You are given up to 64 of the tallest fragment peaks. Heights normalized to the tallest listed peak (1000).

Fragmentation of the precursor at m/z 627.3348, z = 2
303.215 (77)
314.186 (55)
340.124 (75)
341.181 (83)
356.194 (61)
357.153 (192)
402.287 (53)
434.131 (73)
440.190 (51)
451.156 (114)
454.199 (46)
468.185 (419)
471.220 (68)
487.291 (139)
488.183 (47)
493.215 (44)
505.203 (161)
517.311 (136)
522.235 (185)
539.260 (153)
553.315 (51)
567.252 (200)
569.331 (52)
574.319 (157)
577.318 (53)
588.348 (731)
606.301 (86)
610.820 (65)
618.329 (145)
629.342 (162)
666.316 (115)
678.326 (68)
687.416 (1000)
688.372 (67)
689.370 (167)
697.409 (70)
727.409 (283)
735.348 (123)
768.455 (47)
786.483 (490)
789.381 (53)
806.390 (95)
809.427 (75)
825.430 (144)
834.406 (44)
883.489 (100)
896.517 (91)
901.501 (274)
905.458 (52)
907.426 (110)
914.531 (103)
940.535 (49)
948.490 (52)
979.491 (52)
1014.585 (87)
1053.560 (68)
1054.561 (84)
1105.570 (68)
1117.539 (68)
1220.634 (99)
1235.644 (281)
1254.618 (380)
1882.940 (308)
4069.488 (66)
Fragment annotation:
m/z 303.22: y2 +KR
m/z 402.29: y3 +V
m/z 517.31: y4 +D
m/z 588.35: y5 +A
m/z 687.42: y6 +V
m/z 786.48: y7 +V
m/z 914.53: y8 +Q
m/z 340.12: b3 +[Gln->pyro-Glu]-QNN
m/z 468.19: b4 +Q
m/z 567.25: b5 +V
m/z 666.32: b6 +V
m/z 451.16: b4-NH3
m/z 440.19: a4
m/z 539.26: a5
m/z 618.33: precursor-H2O^2+
m/z 357.15: int(NNQ)
Top candidate: [Gln->pyro-Glu]-QNNQVVADVKR
Match confidence: 99%
Chemical formula: C52H88N18O18
Monoisotopic mass: 1252.6524 Da
Precursor mass error: +2.1 ppm
Share of listed intensity explained: 44%
Neutral mass: 1252.655 Da
Residues the ladder does not order: Q1-N3, K10-R11

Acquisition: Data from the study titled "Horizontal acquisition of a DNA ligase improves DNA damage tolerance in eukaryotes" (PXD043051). Sample species: Adineta vaga. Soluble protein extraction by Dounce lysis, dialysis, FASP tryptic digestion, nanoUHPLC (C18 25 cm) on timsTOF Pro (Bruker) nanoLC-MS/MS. Conditions of this sample: material: whole animal soluble protein extract. The digesting enzyme was trypsin. Data acquired on timsTOF Pro.